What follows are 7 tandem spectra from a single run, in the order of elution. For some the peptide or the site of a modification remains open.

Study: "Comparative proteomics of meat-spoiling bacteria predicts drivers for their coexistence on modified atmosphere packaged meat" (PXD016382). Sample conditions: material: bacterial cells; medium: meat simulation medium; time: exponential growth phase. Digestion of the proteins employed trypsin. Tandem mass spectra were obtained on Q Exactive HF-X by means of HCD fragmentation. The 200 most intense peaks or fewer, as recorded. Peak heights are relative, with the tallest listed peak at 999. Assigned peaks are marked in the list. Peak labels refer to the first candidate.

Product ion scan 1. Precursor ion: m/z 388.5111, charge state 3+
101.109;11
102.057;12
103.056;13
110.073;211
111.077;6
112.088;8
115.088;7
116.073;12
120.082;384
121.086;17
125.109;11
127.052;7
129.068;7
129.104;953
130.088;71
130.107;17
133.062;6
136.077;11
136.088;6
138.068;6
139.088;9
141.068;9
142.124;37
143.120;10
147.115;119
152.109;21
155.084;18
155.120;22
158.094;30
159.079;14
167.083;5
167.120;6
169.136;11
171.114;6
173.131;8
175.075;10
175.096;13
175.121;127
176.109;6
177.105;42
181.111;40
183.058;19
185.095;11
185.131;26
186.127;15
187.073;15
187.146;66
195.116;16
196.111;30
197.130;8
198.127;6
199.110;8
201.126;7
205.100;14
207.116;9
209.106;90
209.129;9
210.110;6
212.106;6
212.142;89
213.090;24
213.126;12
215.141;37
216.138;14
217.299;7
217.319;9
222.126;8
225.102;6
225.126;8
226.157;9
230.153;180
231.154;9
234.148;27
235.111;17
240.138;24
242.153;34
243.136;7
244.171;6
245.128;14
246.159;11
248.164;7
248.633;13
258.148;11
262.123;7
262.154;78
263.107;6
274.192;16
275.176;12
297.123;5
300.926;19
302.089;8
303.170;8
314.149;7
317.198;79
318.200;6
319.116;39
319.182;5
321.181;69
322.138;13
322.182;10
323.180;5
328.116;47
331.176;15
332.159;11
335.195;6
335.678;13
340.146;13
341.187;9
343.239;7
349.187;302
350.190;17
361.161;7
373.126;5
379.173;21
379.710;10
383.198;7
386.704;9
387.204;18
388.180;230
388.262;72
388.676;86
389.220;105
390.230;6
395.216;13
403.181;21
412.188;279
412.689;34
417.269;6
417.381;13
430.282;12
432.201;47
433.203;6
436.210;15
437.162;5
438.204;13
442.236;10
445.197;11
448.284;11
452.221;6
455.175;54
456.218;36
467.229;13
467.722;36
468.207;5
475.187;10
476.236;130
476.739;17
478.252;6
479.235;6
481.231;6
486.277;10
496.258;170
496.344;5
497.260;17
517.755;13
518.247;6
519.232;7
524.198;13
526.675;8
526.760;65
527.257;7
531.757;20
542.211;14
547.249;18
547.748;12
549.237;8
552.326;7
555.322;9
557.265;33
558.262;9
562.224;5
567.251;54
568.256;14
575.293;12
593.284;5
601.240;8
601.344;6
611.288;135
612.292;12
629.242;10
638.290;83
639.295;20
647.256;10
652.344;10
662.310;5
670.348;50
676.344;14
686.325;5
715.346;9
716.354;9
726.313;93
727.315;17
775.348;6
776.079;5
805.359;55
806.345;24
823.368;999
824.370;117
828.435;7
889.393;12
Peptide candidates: no peptide assigned

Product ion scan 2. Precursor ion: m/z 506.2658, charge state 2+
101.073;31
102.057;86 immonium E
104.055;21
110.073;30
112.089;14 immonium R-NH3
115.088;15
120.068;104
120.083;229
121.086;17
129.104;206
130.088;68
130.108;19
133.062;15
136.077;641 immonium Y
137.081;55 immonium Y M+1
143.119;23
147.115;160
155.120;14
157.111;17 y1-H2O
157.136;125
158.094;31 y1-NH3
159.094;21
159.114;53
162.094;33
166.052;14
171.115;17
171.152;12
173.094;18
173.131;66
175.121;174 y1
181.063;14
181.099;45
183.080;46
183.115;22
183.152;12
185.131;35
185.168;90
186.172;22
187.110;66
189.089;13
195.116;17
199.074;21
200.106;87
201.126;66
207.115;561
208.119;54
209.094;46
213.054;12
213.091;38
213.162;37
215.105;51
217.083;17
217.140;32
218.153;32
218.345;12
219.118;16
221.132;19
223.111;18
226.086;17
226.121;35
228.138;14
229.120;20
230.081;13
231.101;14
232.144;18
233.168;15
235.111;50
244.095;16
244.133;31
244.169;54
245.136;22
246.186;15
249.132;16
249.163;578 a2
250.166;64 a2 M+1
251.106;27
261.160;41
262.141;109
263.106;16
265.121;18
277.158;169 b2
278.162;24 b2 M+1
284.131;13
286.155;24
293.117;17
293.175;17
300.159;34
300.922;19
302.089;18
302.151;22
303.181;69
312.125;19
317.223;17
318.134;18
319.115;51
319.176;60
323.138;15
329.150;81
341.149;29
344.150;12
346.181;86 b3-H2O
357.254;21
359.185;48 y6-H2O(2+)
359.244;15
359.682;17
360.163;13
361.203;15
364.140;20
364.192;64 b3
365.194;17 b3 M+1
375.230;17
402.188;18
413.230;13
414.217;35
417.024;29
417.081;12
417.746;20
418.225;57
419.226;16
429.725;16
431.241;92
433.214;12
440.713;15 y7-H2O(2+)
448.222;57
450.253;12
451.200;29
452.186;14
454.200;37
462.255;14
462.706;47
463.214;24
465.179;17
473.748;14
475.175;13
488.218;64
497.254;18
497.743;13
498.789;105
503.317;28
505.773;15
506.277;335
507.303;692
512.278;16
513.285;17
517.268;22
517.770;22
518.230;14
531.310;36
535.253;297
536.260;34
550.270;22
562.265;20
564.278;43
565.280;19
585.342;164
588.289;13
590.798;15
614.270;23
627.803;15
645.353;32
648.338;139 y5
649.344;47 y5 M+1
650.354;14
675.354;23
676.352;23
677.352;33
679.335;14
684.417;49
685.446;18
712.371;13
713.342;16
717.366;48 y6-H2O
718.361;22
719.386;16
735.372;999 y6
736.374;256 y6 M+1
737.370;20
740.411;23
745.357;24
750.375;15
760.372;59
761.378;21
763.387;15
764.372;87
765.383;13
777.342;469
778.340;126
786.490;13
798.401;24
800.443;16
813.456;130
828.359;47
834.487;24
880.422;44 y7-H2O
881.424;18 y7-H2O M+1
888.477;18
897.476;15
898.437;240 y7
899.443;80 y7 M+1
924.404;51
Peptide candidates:
1) LYSTKEDR	25%

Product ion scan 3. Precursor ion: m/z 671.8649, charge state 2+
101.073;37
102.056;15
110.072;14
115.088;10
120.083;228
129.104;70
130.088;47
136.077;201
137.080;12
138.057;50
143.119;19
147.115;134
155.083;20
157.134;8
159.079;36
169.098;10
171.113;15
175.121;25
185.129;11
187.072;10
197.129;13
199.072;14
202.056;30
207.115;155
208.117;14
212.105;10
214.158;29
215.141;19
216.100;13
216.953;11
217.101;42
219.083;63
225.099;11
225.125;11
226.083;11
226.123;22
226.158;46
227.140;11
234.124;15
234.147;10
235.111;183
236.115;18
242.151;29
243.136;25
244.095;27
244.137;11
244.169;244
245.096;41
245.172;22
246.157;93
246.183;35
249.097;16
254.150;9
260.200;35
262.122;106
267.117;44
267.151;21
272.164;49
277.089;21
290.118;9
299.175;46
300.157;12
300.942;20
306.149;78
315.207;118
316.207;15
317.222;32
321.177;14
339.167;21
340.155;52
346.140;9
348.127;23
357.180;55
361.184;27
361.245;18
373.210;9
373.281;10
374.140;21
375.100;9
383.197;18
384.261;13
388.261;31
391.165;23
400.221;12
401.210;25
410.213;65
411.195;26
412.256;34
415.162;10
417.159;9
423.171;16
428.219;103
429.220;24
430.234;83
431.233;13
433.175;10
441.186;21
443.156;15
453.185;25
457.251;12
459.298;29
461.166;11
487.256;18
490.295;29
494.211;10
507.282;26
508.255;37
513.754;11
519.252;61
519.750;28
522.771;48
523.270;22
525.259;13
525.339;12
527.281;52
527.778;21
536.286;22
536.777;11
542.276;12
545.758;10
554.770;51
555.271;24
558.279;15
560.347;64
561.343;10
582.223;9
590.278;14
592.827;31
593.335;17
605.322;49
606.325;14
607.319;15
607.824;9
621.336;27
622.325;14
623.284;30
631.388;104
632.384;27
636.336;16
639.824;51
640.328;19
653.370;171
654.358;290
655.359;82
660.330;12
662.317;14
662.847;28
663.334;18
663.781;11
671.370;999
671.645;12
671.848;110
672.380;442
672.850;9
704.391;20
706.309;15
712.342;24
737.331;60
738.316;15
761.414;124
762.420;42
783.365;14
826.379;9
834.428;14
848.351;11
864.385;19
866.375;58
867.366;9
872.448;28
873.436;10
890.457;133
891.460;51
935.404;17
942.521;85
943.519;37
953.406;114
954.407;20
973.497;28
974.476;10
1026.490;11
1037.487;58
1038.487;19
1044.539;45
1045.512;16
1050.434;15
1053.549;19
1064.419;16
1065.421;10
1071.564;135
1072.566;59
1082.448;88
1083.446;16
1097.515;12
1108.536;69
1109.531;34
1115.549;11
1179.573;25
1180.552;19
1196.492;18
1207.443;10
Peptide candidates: no peptide assigned

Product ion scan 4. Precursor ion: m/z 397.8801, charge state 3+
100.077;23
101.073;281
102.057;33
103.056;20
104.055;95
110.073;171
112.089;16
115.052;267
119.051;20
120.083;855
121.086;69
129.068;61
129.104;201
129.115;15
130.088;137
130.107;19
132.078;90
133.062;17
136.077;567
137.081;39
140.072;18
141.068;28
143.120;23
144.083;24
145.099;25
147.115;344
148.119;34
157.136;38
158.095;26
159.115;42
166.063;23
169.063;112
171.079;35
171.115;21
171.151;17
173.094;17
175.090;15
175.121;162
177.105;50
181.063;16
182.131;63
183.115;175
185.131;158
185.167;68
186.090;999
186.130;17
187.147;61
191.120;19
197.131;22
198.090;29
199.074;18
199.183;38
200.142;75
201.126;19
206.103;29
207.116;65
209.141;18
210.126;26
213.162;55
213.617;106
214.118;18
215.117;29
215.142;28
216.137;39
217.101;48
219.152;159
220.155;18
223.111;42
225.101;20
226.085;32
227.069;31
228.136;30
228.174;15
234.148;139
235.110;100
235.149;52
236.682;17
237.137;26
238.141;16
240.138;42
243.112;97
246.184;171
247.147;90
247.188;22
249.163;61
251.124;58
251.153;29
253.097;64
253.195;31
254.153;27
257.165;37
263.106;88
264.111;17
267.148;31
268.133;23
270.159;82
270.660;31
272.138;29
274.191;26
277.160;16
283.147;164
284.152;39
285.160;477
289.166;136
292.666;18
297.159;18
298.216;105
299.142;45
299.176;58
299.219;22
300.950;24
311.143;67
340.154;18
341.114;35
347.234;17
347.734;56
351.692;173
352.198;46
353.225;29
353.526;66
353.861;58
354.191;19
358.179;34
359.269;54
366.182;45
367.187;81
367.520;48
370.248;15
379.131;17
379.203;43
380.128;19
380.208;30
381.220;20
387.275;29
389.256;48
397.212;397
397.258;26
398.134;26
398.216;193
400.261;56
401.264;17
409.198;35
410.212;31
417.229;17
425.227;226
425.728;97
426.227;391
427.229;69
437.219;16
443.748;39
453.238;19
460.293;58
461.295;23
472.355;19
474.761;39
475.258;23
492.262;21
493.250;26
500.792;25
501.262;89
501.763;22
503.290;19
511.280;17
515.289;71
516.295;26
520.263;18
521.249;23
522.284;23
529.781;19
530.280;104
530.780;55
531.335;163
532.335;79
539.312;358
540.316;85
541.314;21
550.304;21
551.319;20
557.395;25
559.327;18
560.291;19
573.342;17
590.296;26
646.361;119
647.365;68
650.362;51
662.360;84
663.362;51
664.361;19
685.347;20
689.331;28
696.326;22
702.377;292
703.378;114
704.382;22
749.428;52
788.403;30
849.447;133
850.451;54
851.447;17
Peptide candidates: no reliable match

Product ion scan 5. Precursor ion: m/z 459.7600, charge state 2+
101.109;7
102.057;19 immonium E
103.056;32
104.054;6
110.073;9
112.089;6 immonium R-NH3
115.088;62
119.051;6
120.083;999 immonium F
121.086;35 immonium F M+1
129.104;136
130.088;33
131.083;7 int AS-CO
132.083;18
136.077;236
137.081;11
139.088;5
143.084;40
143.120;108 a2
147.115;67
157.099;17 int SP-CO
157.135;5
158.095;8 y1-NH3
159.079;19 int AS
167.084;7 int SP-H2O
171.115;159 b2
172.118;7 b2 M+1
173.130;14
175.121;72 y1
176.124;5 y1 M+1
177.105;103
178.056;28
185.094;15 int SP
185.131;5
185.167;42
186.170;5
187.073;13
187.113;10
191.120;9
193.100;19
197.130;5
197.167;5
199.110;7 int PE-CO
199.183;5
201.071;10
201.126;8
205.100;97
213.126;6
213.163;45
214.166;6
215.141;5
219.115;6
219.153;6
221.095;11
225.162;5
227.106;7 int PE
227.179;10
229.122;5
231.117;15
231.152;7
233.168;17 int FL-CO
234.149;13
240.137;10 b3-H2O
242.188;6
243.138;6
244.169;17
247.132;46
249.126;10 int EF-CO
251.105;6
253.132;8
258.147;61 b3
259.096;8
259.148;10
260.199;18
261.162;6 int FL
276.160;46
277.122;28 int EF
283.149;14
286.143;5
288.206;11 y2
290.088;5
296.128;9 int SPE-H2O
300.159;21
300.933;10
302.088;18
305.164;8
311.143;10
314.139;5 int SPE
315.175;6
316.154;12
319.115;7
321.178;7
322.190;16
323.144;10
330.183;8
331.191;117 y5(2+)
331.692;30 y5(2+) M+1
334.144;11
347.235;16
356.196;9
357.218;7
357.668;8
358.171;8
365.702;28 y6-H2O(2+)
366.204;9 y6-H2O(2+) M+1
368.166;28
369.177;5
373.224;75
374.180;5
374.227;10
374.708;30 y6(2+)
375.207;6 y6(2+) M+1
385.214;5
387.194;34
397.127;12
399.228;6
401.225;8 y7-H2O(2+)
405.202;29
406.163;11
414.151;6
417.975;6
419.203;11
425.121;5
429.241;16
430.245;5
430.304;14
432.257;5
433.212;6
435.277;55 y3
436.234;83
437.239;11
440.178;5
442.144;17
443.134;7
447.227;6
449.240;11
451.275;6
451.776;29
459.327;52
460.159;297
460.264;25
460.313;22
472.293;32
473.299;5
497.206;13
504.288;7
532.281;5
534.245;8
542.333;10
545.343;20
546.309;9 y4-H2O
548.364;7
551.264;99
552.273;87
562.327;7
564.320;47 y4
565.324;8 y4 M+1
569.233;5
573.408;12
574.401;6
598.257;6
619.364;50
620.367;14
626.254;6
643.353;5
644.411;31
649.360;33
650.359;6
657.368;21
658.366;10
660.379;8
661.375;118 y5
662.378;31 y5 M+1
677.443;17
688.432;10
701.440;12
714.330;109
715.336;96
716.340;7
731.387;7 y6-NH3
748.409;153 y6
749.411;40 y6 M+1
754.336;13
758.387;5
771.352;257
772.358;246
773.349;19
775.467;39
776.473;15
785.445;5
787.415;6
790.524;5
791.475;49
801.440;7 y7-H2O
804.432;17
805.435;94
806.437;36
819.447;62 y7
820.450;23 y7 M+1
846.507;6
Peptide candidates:
1) VASPEFLR	95%
Share of listed intensity explained: 38%
Probable co-eluting peptide: FGYFEEK [z=2] - y1 147.115, b2 205.100, y2 276.160, b3 368.166, y3 405.202, y4 552.273, y5 715.336, y6 772.358

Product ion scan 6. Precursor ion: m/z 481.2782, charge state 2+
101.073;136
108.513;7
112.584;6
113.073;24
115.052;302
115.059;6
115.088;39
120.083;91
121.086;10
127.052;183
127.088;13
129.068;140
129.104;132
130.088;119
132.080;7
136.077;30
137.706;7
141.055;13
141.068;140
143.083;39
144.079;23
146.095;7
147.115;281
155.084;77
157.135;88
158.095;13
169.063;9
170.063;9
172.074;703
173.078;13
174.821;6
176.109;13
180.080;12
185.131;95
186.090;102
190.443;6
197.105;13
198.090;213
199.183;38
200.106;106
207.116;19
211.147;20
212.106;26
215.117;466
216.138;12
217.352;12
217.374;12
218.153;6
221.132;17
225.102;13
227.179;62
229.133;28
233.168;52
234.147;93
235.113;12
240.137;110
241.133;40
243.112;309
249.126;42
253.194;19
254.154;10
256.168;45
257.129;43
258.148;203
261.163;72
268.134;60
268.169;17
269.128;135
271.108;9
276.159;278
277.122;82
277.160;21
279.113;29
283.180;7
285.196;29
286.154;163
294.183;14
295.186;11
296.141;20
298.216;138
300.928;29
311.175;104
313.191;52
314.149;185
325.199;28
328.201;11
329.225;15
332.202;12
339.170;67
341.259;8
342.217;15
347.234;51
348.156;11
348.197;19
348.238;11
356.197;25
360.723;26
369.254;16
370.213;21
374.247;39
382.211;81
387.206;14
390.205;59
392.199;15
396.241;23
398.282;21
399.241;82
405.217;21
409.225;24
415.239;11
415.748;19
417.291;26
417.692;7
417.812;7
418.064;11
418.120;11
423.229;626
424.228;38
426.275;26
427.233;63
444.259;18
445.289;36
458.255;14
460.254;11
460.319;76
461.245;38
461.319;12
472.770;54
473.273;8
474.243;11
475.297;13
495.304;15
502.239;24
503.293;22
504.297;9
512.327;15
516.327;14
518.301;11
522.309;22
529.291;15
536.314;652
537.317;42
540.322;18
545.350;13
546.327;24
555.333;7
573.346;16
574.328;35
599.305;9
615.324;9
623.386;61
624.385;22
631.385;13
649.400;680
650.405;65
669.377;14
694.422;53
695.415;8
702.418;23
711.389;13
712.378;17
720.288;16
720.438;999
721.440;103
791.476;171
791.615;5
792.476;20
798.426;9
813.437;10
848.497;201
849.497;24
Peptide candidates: no reliable match

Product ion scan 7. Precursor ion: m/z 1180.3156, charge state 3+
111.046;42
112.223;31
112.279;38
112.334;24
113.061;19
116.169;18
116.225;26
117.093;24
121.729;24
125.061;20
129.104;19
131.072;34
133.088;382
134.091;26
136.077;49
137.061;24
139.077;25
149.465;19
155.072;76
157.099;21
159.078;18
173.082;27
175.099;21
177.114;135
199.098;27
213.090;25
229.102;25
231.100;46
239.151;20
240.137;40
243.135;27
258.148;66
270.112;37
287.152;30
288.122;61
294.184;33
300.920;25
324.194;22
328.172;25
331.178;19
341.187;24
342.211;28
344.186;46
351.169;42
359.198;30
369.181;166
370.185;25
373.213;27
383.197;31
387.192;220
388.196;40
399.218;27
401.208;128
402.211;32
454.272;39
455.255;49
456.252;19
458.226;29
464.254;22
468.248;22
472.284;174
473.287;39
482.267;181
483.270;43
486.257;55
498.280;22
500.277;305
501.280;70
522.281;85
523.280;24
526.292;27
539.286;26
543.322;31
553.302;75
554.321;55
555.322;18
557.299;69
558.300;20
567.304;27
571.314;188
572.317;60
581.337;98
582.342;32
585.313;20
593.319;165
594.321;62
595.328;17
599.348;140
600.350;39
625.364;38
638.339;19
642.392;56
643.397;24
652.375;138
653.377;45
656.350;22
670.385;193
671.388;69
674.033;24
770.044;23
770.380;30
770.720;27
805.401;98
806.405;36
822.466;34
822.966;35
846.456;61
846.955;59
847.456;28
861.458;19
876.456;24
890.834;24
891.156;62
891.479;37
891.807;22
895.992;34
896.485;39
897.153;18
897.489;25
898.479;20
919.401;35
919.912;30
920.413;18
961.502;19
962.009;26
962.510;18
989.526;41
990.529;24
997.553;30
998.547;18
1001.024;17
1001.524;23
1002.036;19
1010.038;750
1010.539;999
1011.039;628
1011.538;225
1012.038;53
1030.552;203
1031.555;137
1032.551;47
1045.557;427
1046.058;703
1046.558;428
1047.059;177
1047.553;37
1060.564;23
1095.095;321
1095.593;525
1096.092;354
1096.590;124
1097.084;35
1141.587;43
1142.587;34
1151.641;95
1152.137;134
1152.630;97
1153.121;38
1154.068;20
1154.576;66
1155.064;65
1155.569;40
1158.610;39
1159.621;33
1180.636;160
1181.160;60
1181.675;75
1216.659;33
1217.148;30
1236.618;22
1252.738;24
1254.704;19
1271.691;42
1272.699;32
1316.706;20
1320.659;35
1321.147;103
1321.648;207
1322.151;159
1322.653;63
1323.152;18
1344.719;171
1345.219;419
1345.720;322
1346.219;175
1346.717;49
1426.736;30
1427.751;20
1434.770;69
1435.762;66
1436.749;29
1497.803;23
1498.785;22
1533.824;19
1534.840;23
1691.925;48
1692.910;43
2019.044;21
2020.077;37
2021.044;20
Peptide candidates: no peptide assigned